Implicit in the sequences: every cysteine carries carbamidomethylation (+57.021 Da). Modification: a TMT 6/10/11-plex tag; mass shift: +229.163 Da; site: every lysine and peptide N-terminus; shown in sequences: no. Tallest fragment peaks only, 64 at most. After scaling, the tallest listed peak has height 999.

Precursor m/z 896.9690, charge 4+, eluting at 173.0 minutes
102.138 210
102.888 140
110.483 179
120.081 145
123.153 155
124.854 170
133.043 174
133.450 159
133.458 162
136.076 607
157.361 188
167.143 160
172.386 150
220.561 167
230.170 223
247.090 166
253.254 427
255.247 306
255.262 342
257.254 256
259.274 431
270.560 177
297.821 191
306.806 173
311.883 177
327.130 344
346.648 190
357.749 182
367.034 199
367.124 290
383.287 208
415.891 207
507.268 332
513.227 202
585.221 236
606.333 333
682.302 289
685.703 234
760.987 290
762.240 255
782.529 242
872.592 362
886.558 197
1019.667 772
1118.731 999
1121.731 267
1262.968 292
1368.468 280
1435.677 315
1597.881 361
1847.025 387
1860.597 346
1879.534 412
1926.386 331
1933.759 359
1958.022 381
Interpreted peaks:
| m/z | ion |
|---|---|
| 507.268 | y5 |
| 606.333 | y6 |
| 872.592 | b4 |
| 1019.667 | b5 |
| 1118.731 | b6 |
| 327.130 | internal-PND |
| 120.081 | immonium F |
| 133.043 | immonium C(cam) |
| 136.076 | immonium Y |
| 230.170 | cleaved tag |
Hits:
* KITAFVPNDGCLNYVEENDEVLVAGFGR - 60%
Observed mass: 3583.847 Da

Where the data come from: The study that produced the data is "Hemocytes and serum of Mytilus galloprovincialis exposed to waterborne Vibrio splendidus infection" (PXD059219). Species: Mytilus galloprovincialis. Sample details: run type: fraction series; material: hemocytes; tmt mix: 5 control and 5 Vibrio splendidus infected pools; fraction: high pH fraction 6. Digestion enzyme: trypsin. These spectra were measured on LTQ Orbitrap Elite.